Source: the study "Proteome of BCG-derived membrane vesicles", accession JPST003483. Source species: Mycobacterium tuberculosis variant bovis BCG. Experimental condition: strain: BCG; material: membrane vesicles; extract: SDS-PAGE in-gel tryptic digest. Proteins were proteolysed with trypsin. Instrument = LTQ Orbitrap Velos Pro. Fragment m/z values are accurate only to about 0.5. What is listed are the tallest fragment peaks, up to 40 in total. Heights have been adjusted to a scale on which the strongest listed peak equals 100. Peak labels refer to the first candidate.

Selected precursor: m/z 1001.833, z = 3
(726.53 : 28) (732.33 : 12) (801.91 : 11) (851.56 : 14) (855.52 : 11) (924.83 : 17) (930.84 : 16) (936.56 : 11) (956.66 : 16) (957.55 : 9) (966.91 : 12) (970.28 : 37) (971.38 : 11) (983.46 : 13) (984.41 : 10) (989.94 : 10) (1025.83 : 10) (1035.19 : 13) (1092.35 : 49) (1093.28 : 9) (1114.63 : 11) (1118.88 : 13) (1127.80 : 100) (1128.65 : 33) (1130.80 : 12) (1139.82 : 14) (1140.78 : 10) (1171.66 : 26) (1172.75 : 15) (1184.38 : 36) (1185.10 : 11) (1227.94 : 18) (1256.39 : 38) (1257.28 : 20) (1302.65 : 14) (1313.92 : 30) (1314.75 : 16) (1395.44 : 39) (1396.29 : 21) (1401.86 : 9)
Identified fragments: y7 (726.53), y8 (855.52), y9 (956.66), y11 (1114.63), y12 (1171.66), y13 (1302.65), y14 (1401.86), y18(2+) (970.28), y20(2+) (1092.35), y21(2+) (1127.80), y22(2+) (1184.38), y23(2+) (1227.94), y24(2+) (1256.39), y25(2+) (1313.92), y26(2+) (1395.44), y26(3+) (930.84), b9 (936.56), b14(2+) (801.91), b15(2+) (851.56), b21(2+) (1139.82), b7-H2O (732.33), b21-H2O(2+) (1130.80), y9 13C (957.55), y12 13C (1172.75)
Rank 1: ITYDGSIADEPH[+57.0215]FVVMGGTTEPIANALK
Conf.: 70%
Close rivals: something else (30%)
Measured neutral mass: 3002.477 Da